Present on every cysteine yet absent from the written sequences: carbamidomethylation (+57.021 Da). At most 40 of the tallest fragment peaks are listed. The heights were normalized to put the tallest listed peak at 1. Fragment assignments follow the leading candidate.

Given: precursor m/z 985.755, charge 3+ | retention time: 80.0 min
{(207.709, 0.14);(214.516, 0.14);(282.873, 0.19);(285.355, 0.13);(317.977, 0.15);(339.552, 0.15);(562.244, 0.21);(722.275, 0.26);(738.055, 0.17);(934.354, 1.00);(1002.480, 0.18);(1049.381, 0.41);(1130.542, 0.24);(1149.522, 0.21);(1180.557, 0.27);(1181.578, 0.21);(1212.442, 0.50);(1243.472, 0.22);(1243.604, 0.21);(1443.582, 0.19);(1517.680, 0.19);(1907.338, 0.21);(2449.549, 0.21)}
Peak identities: 562.244 y(5); 722.275 y(6); 934.354 y(8); 1049.381 y(9); 1130.542 b(11); 1212.442 y(10)
First choice: NIGGKPDETAFVDNDGIYDPDCENDGK (0.60)

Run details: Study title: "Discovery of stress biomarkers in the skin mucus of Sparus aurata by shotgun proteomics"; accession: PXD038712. The biological source of the sample is Sparus aurata. Sample details: material: skin mucus; treatment: hypoxia. Proteolysis was carried out with trypsin. Source instrument: Q Exactive.